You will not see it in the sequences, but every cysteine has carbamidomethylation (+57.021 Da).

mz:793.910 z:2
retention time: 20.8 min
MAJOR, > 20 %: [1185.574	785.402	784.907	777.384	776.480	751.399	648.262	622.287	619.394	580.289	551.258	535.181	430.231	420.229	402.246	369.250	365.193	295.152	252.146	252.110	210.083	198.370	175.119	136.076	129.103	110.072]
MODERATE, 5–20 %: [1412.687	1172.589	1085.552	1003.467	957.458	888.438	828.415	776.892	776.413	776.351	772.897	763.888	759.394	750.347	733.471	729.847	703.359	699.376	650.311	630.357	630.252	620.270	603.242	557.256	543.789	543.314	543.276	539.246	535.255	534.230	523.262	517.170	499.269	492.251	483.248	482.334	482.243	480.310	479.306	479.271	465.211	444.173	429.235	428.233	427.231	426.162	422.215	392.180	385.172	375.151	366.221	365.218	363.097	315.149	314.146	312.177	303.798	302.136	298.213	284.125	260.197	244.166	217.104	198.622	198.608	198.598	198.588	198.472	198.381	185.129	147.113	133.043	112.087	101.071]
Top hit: KLADRDEEIDNLR (almost certain, 99%)
Calculated monoisotopic mass: 1585.8060 Da; Protein: Myosin heavy chain, striated muscle-like isoform X1 (LOC116299520, A0A6P8IE54); Position in protein: 1565-1577; Order not fixed by the main ion series: K1-D4, I9-D10
Marked peaks: y1 (175.119); precursor-NH3^2 (785.402); y3 (402.246); y9^2 (580.289); b10 (1185.574); precursor-H2O^2 (784.907); y4-H2O (499.269); y7 (888.438); b8 (957.458); y5 (630.357); b12 (1412.687); b11^2 (650.311); y8 (1003.467); b6 (699.376); y6 (759.394); b7 (828.415); imm(R-NH3) (112.087)

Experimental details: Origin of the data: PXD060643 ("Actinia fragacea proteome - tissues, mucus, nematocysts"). The sample material stems from Actinia fragacea. The sample: extract: SDT buffer protein extract, trypsin digest. The proteins were cleaved with trypsin. Data were collected with HCD fragmentation on Q Exactive HF.